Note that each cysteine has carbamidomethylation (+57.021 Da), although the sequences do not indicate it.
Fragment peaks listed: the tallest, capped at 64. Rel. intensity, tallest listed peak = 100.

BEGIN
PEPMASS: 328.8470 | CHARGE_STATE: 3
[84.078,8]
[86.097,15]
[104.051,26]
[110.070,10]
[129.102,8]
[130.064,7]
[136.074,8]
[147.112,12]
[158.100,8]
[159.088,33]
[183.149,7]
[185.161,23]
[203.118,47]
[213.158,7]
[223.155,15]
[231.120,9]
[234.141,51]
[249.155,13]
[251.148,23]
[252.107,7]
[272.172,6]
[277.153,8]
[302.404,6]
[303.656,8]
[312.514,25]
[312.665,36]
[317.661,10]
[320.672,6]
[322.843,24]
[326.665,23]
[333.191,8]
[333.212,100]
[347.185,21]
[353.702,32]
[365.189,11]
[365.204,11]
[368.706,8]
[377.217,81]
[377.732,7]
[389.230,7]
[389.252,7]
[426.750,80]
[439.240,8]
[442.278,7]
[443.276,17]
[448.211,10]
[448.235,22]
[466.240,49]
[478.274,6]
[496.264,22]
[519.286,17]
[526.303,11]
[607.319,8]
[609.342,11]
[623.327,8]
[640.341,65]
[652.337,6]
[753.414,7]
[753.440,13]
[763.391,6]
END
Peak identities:
ion	m/z
y1 +K	147.112
y2 +S	234.141
y3 +V	333.212
y4 +W	519.286
b2 +HI	251.148
b3 +N	365.189
b4 +T	466.240
b5^2 +W	326.665
y1-H2O	129.102
b3-H2O	347.185
b4-H2O	448.235
b5-H2O^2	317.661
a2	223.155
prec-H2O^3	322.843
immonium L/I	86.097
immonium H	110.070
immonium W	159.088
Best match: HINTWVSK (99%)
Modifications: none
Molecular formula: C45H69N13O12
Theoretical neutral mass: 983.5189 Da
Precursor mass error: +0.3 ppm
Backbone bonds with an ion: 6 of 7
Protein: Serpin B9 (SERPINB9, P50453)
Protein's organism: Homo sapiens

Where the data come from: organism=Homo sapiens. Experimental condition: material: induced pluripotent stem cells; strain: 32R1-P32. The protease here was trypsin. Spectra from TripleTOF 5600.